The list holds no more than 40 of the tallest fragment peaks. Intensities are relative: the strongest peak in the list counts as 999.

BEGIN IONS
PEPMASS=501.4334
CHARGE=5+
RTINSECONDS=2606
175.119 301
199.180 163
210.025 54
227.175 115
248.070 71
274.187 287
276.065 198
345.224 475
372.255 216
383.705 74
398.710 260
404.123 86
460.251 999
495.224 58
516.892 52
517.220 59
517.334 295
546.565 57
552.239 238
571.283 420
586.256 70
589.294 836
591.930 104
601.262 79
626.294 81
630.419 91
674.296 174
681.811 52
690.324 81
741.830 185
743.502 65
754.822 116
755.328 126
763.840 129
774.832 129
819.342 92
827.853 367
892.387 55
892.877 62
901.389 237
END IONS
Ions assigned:
- 460.251: y(4)
- 589.294: y(5)
- 345.224: y(3)
- 571.283: y(5)-H2O
- 827.853: b(13)++
- 175.119: y(1)
- 274.187: y(2)
- 552.239: b(13)+++
- 901.389: b(14)++
- 276.065: b(2)
- 755.328: b(12)-H2O++ 13C
- 754.822: b(12)-H2O++
- 819.342: b(13)-NH3++
- 404.123: b(3)
- 601.262: b(14)+++
- 248.070: a(2)
- 892.877: b(14)-NH3++
- 892.387: b(14)-H2O++
Candidates:
1. DC[Carbamidomethyl]QLNAHKDH[Oxidation]QYQFLEDAVR: 30%
2. DC[Carbamidomethyl]QLNAH[Oxidation]KDHQYQFLEDAVR: 30%
Same sequence; the site is what is uncertain.
Neutral mass: 2502.131 Da

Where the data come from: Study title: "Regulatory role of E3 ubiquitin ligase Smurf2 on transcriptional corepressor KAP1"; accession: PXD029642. In terms of species, the sample is from Homo sapiens. The study asks how the E3 ubiquitin ligase SMURF2 binds, ubiquitinates and regulates the transcriptional corepressor KAP1. FLAG-KAP1 was co-expressed in HEK293T cells with wild-type SMURF2, catalytically inactive SMURF2 (CG) or an empty MYC vector. FLAG-KAP1 complexes were immunoprecipitated and analysed by mass spectrometry to define the KAP1 interactome and its ubiquitination. Conditions of this sample: strain: HEK293T; material: cells; genotype: FLAG-KAP1 overexpression. The proteins underwent trypsin digestion. Instrument: Q Exactive (fragmentation by HCD).